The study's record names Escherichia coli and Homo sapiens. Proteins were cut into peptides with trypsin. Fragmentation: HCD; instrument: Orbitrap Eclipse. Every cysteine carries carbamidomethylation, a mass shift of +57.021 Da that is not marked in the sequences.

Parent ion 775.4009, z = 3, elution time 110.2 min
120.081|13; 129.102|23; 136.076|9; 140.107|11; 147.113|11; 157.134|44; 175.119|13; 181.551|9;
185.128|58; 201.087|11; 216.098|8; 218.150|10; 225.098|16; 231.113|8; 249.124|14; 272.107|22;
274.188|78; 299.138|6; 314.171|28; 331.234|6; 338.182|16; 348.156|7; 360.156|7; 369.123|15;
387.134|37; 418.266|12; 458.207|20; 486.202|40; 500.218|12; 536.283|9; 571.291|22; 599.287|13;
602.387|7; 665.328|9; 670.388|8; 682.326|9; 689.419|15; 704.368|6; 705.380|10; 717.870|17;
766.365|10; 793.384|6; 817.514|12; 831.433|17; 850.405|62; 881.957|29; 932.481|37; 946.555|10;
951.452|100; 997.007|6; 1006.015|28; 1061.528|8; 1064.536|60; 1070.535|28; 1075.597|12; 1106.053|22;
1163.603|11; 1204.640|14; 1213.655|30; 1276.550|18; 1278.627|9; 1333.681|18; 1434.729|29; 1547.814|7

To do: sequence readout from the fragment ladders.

The precursor has m/z 775.4009 and charge 3+, which gives a neutral mass of 2323.181 Da.

y series, read from the C-terminus, starting from water plus a proton (19.018):
y1 147.113: +128.095 = K
y2 218.150: +71.037 = A
y3 331.234: +113.084 = L/I
y4 418.266: +87.032 = S
y ion 602.387: +184.121 = a gap, perhaps A + L/I
y ion 689.419: +87.032 = S
y ion 817.514: +128.095 = K
y ion 946.555: +129.041 = E
y ion 1075.597: +129.042 = E
y ion 1204.640: +129.043 = E
y ion 1333.681: +129.041 = E
y ion 1434.729: +101.048 = T
y ion 1547.814: +113.085 = L/I
Delta (MH+ - last y): 776.37 = an unresolved gap

b-ion ladder, read starting at the N-terminus, from a single proton (1.007):
b2 185.128: +184.121 = a gap, perhaps A + L/I
b3 314.171: +129.043 = E

From b 314.171, y 1547.814 and the neutral mass: 463.21 = an unresolved gap

The steps fix {184.121}E{463.21}LTEEEEKS{184.121}SLAK, where a mass stands for residues that they leave open. L = Leu or Ile.

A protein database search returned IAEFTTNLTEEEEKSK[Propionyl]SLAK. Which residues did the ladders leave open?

IA accounts for the 184.121 gap (calc. 184.121).
FTTN accounts for the 463.21 gap (calc. 463.207).
K[Propionyl] accounts for the 184.121 gap (calc. 184.121).
Calculated mass 2323.179 Da; observed 2323.181 Da.

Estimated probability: 0.90
Annotation: 185.13 (b2); 157.13 (a2); 932.48 (y16++); 881.96 (y15++); 1434.73 (y12); 1006.02 (y17++); 1070.54 (y18++); 314.17 (b3); 129.10 (y1-H2O); 1106.05 (y19++); 1333.68 (y11); 717.87 (y12++); 831.43 (y14++); 689.42 (y6); 1204.64 (y10); 120.08 (imm F); 817.51 (y7); 1075.60 (y9); 418.27 (y4); 147.11 (y1); 218.15 (y2); 946.56 (y8); 1061.53 (y18-H2O++); 348.16 (AEF internal); 602.39 (y5); 1547.81 (y13); 997.01 (y17-H2O++); 331.23 (y3)